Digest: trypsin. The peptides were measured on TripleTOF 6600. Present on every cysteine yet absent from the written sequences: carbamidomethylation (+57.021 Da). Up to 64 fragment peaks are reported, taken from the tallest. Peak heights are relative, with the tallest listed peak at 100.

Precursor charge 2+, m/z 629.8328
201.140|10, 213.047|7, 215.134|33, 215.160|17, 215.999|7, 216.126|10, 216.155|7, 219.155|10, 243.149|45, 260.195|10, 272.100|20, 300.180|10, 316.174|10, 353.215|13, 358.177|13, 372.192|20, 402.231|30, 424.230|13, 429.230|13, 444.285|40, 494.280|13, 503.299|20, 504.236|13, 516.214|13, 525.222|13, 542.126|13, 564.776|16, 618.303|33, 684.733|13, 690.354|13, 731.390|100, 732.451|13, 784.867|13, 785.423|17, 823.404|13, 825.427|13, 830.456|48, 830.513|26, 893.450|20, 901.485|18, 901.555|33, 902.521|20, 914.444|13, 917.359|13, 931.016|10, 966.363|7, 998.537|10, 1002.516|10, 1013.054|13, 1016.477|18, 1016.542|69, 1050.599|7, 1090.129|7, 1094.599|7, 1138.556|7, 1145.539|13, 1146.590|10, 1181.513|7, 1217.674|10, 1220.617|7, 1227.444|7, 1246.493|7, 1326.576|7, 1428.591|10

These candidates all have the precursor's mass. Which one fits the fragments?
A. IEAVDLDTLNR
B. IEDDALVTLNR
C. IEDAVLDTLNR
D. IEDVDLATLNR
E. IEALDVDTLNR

C, IEDAVLDTLNR. The counts of b and y ions that match are 6 for A, 5 for B, 8 for C, 5 for D and 5 for E.

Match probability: 99%
Ions assigned: 215.13 = a2 | 402.23 = y3 | 429.23 = internal VLDT | 503.30 = y4 | 564.78 = y10-NH3^2 | 618.30 = y5 | 731.39 = y6 | 830.46 = y7 | 901.49 = y8 | 998.54 = y9-H2O | 1016.54 = y9 | 1145.54 = y10